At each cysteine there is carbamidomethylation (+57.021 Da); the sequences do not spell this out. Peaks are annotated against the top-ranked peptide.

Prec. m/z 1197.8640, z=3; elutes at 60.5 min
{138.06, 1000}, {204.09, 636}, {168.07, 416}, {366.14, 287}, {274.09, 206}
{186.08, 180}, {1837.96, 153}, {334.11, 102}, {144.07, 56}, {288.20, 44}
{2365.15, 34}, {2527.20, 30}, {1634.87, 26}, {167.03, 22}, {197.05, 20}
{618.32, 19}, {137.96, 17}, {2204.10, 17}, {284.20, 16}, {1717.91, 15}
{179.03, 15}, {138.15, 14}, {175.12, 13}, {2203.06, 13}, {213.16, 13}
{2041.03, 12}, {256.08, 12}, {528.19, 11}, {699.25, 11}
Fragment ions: 175.12 = y1, 288.20 = y2, 618.32 = y5, 213.16 = b2, 284.20 = b3, 138.06 = oxonium HexNAc fragment, 144.07 = oxonium HexNAc fragment, 168.07 = oxonium HexNAc-2H2O, 186.08 = oxonium HexNAc-H2O, 204.09 = oxonium HexNAc, 274.09 = oxonium NeuAc-H2O, 366.14 = oxonium HexHexNAc, 528.19 = oxonium Hex2HexNAc, 1634.87 = Y0, 1837.96 = Y1, 2041.03 = Y2, 2365.15 = Y4, 2527.20 = Y5
Best match: VLAITYLNESQDLR plus an N-glycan near 1955 Da; its composition is open, taking the precursor as the M+2 isotope peak (fairly high, 90%)
Neutral mass: 3590.570 Da

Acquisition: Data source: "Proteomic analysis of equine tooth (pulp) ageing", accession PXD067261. organism=Equus caballus. Label-free proteomics of horse cheek tooth dental pulp to characterise protein changes with ageing and dental disease. Teeth came from mature adult, old healthy and diseased (apical infection) horses, with old healthy teeth as age-matched controls for disease. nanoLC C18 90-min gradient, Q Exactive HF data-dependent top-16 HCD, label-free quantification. Sample conditions: material: dental pulp of cheek tooth; extract: guanidine hydrochloride extract. The proteins underwent trypsin digestion. Source instrument: Q Exactive HF.